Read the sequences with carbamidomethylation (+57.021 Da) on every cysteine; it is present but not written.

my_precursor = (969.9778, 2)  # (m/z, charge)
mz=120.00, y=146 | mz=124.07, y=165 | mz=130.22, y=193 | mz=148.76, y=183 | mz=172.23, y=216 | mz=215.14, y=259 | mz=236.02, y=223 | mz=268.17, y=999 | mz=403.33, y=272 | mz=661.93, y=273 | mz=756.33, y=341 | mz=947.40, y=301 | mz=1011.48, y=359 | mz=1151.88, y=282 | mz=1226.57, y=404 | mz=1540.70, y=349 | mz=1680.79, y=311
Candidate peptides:
#1 ATIIGDAASQGVVSEMFDK 0.60
Measured neutral mass: 1937.941 Da
Peaks accounted for: 215.14 -> int(TI), 268.17 -> b3-H2O, 756.33 -> y6, 1011.48 -> y9, 1226.57 -> y11, 1540.70 -> y15

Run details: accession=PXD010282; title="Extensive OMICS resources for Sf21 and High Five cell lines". The study covers Spodoptera frugiperda and Trichoplusia ni. Proteolysis was carried out with trypsin. Peaks come from MaxQuant's processed lists, in which most multiply charged fragments are given as 1+.